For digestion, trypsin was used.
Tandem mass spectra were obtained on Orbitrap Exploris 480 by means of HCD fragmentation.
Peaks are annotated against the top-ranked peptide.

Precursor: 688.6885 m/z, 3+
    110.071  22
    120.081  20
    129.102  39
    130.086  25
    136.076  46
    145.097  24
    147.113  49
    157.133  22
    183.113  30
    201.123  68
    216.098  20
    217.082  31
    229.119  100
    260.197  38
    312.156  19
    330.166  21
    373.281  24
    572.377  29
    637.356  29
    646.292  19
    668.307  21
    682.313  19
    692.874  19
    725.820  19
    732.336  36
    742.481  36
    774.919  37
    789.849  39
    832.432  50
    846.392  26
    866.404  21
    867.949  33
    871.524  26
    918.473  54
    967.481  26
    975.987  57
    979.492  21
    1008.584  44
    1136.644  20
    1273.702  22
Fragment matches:
m/z 147.113: y1
m/z 260.197: y2
m/z 373.281: y3
m/z 572.377: y5
m/z 742.481: y7
m/z 871.524: y8
m/z 1008.584: y9
m/z 1136.644: y10
m/z 1273.702: y11
m/z 637.356: y11^2
m/z 774.919: y13^2
m/z 832.432: y14^2
m/z 867.949: y15^2
m/z 918.473: y16^2
m/z 975.987: y17^2
m/z 229.119: b2
m/z 330.166: b3
m/z 846.392: b15^2
m/z 129.102: y1-H2O
m/z 130.086: y1-NH3
m/z 692.874: y12-NH3^2
m/z 967.481: y17-NH3^2
m/z 312.156: b3-H2O
m/z 201.123: a2
m/z 217.082: DT internal
m/z 110.071: imm. H
m/z 120.081: imm. F
Top hit: IDTADFQHQHEGIAQLLK (0.99)
PTMs: none | Chemical formula: C91H142N26O29 | Explained intensity: 74% | Cleavages seen: 14 of 17 | Observed mass: 2063.044 Da